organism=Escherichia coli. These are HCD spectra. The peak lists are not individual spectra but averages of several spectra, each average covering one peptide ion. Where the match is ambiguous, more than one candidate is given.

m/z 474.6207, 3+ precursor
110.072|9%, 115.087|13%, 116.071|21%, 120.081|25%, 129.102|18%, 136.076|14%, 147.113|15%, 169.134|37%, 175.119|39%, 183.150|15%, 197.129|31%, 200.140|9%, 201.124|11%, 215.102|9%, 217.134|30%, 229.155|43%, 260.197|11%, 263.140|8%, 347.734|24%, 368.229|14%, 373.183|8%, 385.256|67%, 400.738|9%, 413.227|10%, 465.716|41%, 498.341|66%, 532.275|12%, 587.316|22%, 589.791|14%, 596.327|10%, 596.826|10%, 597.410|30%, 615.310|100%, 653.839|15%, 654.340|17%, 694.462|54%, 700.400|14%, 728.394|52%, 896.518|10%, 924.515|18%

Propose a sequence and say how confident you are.
  SERIEIPVLPLR 0.99

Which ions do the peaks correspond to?
- 175.119: y1
- 385.256: y3
- 498.341: y4
- 597.410: y5
- 694.462: y6
- 347.734: y6^2
- 373.183: b3
- 615.310: b5
- 728.394: b6
- 413.227: b7^2
- 924.515: b8
- 368.229: y3-NH3
- 587.316: a5
- 700.400: a6
- 896.518: a8
- 169.134: internal-PV-CO
- 197.129: internal-PV

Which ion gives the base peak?
That's b5 at m/z 615.310, in other words the first 5 residues (SERIE), charge 1+.

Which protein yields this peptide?
Lon protease (lon, P0A9M0), residues 6 to 17.